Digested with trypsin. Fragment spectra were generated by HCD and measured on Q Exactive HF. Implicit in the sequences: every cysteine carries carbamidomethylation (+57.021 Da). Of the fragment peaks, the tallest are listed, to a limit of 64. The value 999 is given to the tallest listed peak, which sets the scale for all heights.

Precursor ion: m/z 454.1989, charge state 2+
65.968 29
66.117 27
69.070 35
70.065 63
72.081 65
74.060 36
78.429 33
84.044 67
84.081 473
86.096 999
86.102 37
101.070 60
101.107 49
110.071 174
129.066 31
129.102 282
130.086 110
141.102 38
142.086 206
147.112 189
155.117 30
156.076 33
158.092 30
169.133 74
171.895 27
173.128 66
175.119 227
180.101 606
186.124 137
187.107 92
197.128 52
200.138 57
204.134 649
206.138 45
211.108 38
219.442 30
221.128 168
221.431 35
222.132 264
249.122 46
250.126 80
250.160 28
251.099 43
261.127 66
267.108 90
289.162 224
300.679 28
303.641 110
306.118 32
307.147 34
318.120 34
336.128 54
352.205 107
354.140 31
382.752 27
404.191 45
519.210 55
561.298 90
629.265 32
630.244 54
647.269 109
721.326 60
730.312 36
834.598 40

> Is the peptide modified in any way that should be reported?
Yes: oxidation on M2.

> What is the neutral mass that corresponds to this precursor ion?
Neutral mass = 2 × (m/z − 1.00728) = 906.383 Da.

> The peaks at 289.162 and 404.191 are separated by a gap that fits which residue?
It works out to 115.029, which fits aspartate (D) (residue mass 115.027).

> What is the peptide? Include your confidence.
LM[+15.9949]QDDNR (confidence 0.99)

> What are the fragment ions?
- 175.119: y1 +R
- 289.162: y2 +N
- 404.191: y3 +D
- 519.210: y4 +D
- 647.269: y5 +Q
- 261.127: b2 +LM[+15.9949]
- 158.092: y1-NH3
- 629.265: y5-H2O
- 630.244: y5-NH3
- 730.312: y6-CH4SO
- 197.128: b2-CH4SO
- 84.044: immonium Q-NH3
- 86.096: immonium L/I
- 101.070: immonium Q